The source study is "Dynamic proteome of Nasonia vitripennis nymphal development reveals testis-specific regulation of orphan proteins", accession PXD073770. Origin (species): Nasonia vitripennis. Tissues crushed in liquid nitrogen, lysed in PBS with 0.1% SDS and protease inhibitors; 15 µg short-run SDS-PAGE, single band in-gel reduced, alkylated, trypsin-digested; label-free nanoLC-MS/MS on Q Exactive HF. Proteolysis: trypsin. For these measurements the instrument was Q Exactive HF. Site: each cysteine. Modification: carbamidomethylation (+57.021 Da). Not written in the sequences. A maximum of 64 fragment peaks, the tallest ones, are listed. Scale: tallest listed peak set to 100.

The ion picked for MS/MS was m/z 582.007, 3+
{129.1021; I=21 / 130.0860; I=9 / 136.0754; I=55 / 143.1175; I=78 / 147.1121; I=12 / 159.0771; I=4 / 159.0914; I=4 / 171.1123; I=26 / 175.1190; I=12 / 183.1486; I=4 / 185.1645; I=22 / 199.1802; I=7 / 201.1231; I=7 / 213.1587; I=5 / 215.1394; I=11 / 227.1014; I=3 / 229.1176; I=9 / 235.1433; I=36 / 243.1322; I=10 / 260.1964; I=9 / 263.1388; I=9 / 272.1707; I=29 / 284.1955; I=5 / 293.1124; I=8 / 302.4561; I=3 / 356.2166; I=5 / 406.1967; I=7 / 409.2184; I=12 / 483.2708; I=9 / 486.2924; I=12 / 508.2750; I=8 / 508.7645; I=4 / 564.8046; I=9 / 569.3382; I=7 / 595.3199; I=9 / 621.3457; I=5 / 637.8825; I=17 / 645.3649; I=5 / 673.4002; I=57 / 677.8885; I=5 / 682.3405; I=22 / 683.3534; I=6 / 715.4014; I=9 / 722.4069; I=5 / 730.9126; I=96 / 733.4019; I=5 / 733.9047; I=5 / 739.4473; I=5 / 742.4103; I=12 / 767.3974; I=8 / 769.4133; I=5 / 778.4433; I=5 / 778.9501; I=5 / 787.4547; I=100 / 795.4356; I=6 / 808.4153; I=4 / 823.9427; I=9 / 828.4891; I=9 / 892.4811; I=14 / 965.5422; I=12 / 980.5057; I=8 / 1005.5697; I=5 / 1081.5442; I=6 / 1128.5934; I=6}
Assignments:
mz,ion
175.1190,y1
409.2184,y3
595.3199,y5
682.3405,y6
795.4356,y7
892.4811,y8
1005.5697,y9
637.8825,y11++
673.4002,y12++
730.9126,y13++
787.4547,y14++
171.1123,b2
284.1955,b3
739.4473,b7
778.4433,y14-H2O++
778.9501,y14-NH3++
722.4069,b7-NH3
143.1175,a2
201.1231,internal-LS
229.1176,internal-LD
Putative peptide: GILDAIRLPLSSVFSR
Conf.: 99%
Modified residues: none | Calculated monoisotopic mass: 1743.0043 Da | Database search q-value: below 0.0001 | Protein match: Carboxylesterase type B domain-containing protein (100121165, A0A7M7G691) | Position in protein: 128-143 | Species: Nasonia vitripennis | Order taken from the database: G1-I2, I6-R7, S12-V13, F14-S15